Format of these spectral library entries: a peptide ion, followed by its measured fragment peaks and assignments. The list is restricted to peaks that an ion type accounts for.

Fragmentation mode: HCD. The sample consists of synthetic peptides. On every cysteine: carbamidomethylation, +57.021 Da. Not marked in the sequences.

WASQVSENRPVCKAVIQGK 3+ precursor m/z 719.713
129.103 23 y1-H2O
147.113 11 y1
159.092 17 imm W
204.134 7 y2
216.097 6 internal SQ
230.129 15 a2
258.124 20 b2
332.192 9 y3
572.285 6 b5
634.006 16 y17 3+
685.388 8 y12 2+
713.704 16 prec-H2O 3+
714.043 83 prec-NH3 3+
749.911 8 y13 2+
793.428 61 y14 2+
842.961 48 y15 2+
906.990 17 y16 2+
913.471 7 b16 2+
941.996 9 y17-NH3 2+
950.507 100 y17 2+
977.499 6 b17 2+
986.027 40 y18 2+
1099.634 6 y10
Confidence: 0.99

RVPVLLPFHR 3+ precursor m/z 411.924
110.071 1 imm H
120.081 3 b2-NH3 2+
175.119 7 y1
177.118 2 b3 2+
217.133 2 internal PF-CO
245.129 1 internal PF
256.177 4 b2
278.653 35 y4 2+
283.195 1 b5 2+
295.151 1 y2-NH3
312.178 6 y2
335.195 2 y5 2+
382.187 1 internal PFH
424.302 3 a4
452.298 34 b4
459.246 12 y3
537.387 12 a5
538.288 1 y4-H2O
539.272 4 y4-NH3
556.299 100 y4
565.382 83 b5
650.471 7 a6
669.383 7 y5
678.466 16 b6
782.464 2 y6
Confidence: 0.99